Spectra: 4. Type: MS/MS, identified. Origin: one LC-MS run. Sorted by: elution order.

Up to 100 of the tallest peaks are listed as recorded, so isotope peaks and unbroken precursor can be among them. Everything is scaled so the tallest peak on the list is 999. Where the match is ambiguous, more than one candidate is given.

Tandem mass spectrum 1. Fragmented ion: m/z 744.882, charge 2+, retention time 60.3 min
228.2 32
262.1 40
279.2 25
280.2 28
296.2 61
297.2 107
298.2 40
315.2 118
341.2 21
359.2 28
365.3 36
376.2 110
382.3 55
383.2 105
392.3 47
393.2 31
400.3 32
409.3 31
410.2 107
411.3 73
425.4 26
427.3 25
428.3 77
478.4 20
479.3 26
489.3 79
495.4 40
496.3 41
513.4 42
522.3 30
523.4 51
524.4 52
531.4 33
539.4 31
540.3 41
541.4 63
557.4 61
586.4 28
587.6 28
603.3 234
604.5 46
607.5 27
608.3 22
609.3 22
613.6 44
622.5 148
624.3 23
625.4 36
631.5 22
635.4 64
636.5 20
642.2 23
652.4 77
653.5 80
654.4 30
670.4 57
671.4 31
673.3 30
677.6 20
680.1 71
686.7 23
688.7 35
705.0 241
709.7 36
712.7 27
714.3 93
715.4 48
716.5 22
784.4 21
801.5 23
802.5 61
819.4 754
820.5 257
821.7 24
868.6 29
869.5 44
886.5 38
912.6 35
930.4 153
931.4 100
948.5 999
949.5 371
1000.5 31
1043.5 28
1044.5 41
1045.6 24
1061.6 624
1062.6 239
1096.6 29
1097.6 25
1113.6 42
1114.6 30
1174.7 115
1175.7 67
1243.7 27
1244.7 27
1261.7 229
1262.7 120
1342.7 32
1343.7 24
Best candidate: LNSLLESENLNDK
Reliability: secure
Annotated peaks:
| m/z | ion |
|---|---|
| 228.2 | b2 |
| 262.1 | y2 |
| 297.2 | b3-H2O |
| 315.2 | b3 |
| 359.2 | y3-NH3 |
| 376.2 | y3 |
| 400.3 | a4 |
| 410.2 | b4-H2O |
| 428.3 | b4 |
| 489.3 | y4 |
| 513.4 | a5 |
| 523.4 | b5-H2O |
| 524.4 | b5-NH3 |
| 541.4 | b5 |
| 603.3 | y5 |
| 604.5 | y5 isotope |
| 622.5 | y11-H2O 2+ |
| 652.4 | b6-H2O |
| 653.5 | b6-NH3 |
| 654.4 | b6-NH3 isotope |
| 670.4 | b6 |
| 671.4 | b6 isotope |
| 801.5 | y7-H2O |
| 819.4 | y7 |
| 820.5 | y7 isotope |
| 869.5 | b8-NH3 |
| 886.5 | b8 |
| 930.4 | y8-H2O |
| 948.5 | y8 |
| 949.5 | y8 isotope |
| 1000.5 | b9 |
| 1043.5 | y9-H2O |
| 1044.5 | y9-NH3 |
| 1045.6 | y9-NH3 isotope |
| 1061.6 | y9 |
| 1062.6 | y9 isotope |
| 1096.6 | b10-NH3 |
| 1113.6 | b10 |
| 1114.6 | b10 isotope |
| 1174.7 | y10 |
| 1175.7 | y10 isotope |
| 1243.7 | y11-H2O |
| 1261.7 | y11 |
| 1262.7 | y11 isotope |
| 1342.7 | b12 |
| 1343.7 | b12 isotope |

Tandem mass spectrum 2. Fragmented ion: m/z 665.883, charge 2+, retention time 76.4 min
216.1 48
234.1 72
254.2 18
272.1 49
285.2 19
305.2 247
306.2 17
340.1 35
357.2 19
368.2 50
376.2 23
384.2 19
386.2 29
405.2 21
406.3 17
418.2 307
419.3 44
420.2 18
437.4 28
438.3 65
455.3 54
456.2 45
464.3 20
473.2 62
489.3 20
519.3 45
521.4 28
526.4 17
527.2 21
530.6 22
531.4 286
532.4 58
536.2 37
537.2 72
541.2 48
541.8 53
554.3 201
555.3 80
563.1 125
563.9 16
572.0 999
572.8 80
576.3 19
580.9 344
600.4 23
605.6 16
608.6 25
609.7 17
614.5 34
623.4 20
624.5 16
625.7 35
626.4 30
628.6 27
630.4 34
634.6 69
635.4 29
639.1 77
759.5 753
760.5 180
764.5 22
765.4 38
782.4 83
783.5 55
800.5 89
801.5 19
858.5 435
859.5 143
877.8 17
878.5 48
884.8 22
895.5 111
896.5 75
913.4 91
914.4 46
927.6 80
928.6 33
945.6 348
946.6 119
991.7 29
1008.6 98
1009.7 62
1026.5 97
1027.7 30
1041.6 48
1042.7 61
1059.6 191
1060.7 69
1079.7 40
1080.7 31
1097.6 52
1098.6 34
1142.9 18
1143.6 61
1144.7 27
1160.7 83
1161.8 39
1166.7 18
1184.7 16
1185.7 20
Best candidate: GLTNSVDIIIASK
Reliability: secure
Annotated peaks:
| m/z | ion |
|---|---|
| 216.1 | y2-H2O |
| 234.1 | y2 |
| 254.2 | b3-H2O |
| 272.1 | b3 |
| 305.2 | y3 |
| 368.2 | b4-H2O |
| 386.2 | b4 |
| 418.2 | y4 |
| 419.3 | y4 isotope |
| 455.3 | b5-H2O |
| 473.2 | b5 |
| 531.4 | y5 |
| 532.4 | y5 isotope |
| 554.3 | b6-H2O |
| 572.0 | y11-H2O 2+ |
| 580.9 | y11 2+ |
| 626.4 | y6-H2O |
| 759.5 | y7 |
| 760.5 | y7 isotope |
| 782.4 | b8-H2O |
| 800.5 | b8 |
| 801.5 | b8 isotope |
| 858.5 | y8 |
| 859.5 | y8 isotope |
| 895.5 | b9-H2O |
| 913.4 | b9 |
| 914.4 | b9 isotope |
| 927.6 | y9-H2O |
| 945.6 | y9 |
| 946.6 | y9 isotope |
| 1008.6 | b10-H2O |
| 1026.5 | b10 |
| 1027.7 | b10 isotope |
| 1041.6 | y10-H2O |
| 1059.6 | y10 |
| 1060.7 | y10 isotope |
| 1079.7 | b11-H2O |
| 1097.6 | b11 |
| 1098.6 | b11 isotope |
| 1143.6 | y11-NH3 |
| 1144.7 | y11-NH3 isotope |
| 1160.7 | y11 |
| 1161.8 | y11 isotope |
| 1166.7 | b12-H2O |
| 1184.7 | b12 |

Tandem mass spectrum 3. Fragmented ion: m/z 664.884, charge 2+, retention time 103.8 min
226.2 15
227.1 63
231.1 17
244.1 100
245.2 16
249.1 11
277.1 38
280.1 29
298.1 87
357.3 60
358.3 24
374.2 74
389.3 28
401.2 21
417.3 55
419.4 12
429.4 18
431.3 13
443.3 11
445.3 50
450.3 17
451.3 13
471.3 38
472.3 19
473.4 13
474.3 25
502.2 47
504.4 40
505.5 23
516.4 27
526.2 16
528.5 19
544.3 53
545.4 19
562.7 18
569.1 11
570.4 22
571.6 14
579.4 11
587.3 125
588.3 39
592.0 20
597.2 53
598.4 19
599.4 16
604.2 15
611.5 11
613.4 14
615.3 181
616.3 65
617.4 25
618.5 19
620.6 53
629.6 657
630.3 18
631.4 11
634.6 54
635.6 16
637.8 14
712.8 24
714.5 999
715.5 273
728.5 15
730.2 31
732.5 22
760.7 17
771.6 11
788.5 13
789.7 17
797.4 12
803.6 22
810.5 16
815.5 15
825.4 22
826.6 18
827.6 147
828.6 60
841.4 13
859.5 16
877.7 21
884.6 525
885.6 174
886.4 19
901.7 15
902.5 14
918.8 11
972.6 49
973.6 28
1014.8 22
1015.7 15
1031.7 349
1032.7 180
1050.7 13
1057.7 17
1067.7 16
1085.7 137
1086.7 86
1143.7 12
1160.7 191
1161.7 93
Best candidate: APEFGLPLFLPK
Reliability: secure
Annotated peaks:
| m/z | ion |
|---|---|
| 227.1 | y2-NH3 |
| 244.1 | y2 |
| 280.1 | b3-H2O |
| 298.1 | b3 |
| 357.3 | y3 |
| 417.3 | a4 |
| 445.3 | b4 |
| 474.3 | a5 |
| 502.2 | b5 |
| 504.4 | y4 |
| 516.4 | y9 2+ |
| 587.3 | a6 |
| 615.3 | b6 |
| 616.3 | b6 isotope |
| 617.4 | y5 |
| 629.6 | y11 2+ |
| 714.5 | y6 |
| 715.5 | y6 isotope |
| 825.4 | b8 |
| 827.6 | y7 |
| 828.6 | y7 isotope |
| 884.6 | y8 |
| 885.6 | y8 isotope |
| 972.6 | b9 |
| 973.6 | b9 isotope |
| 1031.7 | y9 |
| 1032.7 | y9 isotope |
| 1085.7 | b10 |
| 1086.7 | b10 isotope |
| 1160.7 | y10 |
| 1161.7 | y10 isotope |

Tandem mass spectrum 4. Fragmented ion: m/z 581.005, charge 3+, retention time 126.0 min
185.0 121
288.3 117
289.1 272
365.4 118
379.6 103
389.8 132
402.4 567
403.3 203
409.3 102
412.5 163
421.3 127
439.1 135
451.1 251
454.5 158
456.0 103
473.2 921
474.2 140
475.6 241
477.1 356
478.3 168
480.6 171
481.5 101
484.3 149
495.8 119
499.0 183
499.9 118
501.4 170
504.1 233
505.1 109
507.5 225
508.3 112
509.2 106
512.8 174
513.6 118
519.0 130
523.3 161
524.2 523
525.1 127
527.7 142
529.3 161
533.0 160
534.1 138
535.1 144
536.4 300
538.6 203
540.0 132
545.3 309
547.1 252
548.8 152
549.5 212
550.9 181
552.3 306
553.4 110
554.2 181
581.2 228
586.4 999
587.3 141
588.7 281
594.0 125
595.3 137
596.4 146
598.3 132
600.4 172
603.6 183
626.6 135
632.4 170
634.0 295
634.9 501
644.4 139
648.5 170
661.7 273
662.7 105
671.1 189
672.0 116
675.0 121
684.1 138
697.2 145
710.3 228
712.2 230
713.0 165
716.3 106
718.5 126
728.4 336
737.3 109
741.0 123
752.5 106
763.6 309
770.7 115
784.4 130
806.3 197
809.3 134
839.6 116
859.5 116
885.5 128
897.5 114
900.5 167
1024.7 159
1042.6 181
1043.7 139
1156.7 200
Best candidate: SQTIANIISNIIALNR
Reliability: secure
Annotated peaks:
| m/z | ion |
|---|---|
| 289.1 | y2 |
| 402.4 | y3 |
| 403.3 | y3 isotope |
| 421.3 | b8 2+ |
| 473.2 | y4 |
| 474.2 | y4 isotope |
| 484.3 | b5-NH3 |
| 507.5 | y9 2+ |
| 586.4 | y5 |
| 587.3 | y5 isotope |
| 598.3 | b6-NH3 |
| 634.9 | b12 2+ |
| 710.3 | b7-H2O |
| 728.4 | b7 |
| 763.6 | y14 2+ |
| 900.5 | y8 |
| 1042.6 | b10 |
| 1043.7 | b10 isotope |

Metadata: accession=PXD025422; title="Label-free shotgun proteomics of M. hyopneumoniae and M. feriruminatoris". Species listed for the study: Mesomycoplasma hyopneumoniae 232 and Mycoplasma feriruminatoris. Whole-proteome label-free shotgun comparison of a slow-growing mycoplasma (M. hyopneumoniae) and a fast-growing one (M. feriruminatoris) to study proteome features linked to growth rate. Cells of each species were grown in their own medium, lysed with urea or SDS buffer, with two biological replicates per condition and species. Sample details: strain: 232; material: cells; medium: Hayflick medium without glucose with 0.5% sodium pyruvate; time: 48 h growth. The protease used was trypsin. MS2 spectra: CID, acquired on LTQ Orbitrap Velos. Fragment masses are of low resolution, good to about 0.5 m/z.